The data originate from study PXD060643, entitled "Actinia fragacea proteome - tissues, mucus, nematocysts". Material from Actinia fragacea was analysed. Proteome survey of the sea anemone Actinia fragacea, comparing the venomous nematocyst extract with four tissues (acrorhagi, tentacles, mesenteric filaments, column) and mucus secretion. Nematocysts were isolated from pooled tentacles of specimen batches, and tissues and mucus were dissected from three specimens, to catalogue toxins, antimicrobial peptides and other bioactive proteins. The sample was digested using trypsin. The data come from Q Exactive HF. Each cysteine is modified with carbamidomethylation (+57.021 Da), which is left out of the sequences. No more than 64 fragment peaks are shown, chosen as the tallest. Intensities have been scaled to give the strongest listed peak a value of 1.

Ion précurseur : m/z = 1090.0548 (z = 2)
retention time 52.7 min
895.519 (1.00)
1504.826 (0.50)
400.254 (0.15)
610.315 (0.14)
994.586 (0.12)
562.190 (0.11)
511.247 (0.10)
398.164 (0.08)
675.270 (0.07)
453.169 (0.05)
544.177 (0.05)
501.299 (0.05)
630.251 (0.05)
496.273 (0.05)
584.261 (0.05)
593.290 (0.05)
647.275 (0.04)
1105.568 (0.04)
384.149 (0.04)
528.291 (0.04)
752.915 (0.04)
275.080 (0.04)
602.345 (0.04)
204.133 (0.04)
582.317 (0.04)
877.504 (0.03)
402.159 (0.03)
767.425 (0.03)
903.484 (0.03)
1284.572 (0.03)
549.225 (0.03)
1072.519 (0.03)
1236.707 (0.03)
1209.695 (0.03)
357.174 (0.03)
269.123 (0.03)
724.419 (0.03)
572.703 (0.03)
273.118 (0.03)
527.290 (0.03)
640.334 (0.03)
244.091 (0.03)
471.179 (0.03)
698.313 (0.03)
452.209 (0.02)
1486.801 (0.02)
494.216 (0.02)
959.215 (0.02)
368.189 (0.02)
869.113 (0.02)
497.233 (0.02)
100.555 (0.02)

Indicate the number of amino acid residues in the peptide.
Peptide length = 21 residues.

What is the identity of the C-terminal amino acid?
Residue: lysine (K).

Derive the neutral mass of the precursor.
It comes to 2178.095 Da, via (m/z − 1.00728) × 2.

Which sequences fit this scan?
* ESANCIPGNEIVPPVTTPVGK (prob. 0.99)

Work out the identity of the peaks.
mz,ion
204.133,y2
400.254,y4
501.299,y5
602.345,y6
895.519,y9
994.586,y10
1236.707,y12
1504.826,y15
752.915,y15^2
402.159,b4
562.190,b5
675.270,b6
1284.572,b12
877.504,y9-H2O
1486.801,y15-H2O
384.149,b4-H2O
544.177,b5-H2O
647.275,a6
244.091,int(NE)
269.123,int(PGN)
273.118,int(SAN)
275.080,int(NC)
357.174,int(NEI)
398.164,int(PGNE)
496.273,int(PPVTT)
511.247,int(PGNEI)
610.315,int(PGNEIV)